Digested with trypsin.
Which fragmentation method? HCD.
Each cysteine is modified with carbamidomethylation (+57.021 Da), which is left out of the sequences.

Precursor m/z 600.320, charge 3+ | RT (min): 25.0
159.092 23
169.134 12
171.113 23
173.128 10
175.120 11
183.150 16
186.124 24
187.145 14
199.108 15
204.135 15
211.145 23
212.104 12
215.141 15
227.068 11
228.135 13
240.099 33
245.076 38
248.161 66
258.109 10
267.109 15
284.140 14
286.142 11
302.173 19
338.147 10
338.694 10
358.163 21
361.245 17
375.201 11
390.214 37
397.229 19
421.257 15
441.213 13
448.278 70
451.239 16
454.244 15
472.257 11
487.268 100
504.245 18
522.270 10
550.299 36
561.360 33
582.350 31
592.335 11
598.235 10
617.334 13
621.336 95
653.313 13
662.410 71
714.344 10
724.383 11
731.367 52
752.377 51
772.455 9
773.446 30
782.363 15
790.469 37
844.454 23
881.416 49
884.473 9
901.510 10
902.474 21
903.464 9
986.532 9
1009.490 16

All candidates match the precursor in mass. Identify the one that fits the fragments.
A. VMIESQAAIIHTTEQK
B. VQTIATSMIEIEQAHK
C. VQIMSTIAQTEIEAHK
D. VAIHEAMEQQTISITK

Selected: D, VAIHEAMEQQTISITK. Matches (b and y ions) = 0 for A, 1 for B, 3 for C and 13 for D.

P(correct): 0.99
Peak identities: y2 at 248.161 | y3 at 361.245 | y4 at 448.278 | y5 at 561.360 | y6 at 662.410 | y7 at 790.469 | b2 at 171.113 | b4 at 421.257 | b5 at 550.299 | b6 at 621.336 | b7 at 752.377 | b8 at 881.416 | b8++ at 441.213 | y7-H2O at 772.455 | y7-NH3 at 773.446 | a7 at 724.383 | internal-TI-CO at 187.145 | internal-TI at 215.141 | internal-EQ-H2O at 240.099 | internal-EQ at 258.109 | internal-HE at 267.109 | internal-TIS at 302.173 | internal-HEA at 338.147